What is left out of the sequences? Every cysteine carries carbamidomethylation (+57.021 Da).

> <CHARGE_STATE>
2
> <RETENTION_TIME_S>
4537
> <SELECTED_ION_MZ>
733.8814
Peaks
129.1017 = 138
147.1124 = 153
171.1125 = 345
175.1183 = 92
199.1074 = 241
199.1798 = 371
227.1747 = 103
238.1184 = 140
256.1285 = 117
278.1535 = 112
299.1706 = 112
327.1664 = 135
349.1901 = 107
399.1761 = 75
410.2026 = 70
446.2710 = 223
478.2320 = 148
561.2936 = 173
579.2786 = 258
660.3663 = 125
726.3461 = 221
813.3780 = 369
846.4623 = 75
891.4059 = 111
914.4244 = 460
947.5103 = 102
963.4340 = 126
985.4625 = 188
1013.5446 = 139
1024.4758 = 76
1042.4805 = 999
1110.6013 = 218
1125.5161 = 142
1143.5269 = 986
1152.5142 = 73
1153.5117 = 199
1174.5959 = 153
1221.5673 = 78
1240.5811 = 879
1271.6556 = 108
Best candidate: ILPTGATSFTEAMK [0.99]
Modified residues: none; Chemical formula: C65H107N15O21S; Backbone bonds with an ion: 12 of 13; Protein: Enolase (g.32430, A0A1B6FWI2); Position in protein: 77-90
Identified fragments: 147.1124 is y_1; 278.1535 is y_2; 349.1901 is y_3; 478.2320 is y_4; 579.2786 is y_5; 726.3461 is y_6; 813.3780 is y_7; 914.4244 is y_8; 985.4625 is y_9; 1042.4805 is y_10; 1143.5269 is y_11; 1240.5811 is y_12; 227.1747 is b_2; 129.1017 is y_1-H2O; 1024.4758 is y_10-H2O; 1125.5161 is y_11-H2O; 199.1798 is a_2; 171.1125 is internal PT-CO; 199.1074 is internal PT; 238.1184 is internal PTG-H2O; 256.1285 is internal PTG; 327.1664 is internal PTGA

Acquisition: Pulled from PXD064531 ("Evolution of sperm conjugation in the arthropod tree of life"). Proteins were subjected to digestion with trypsin. Data acquired on Orbitrap Fusion Lumos.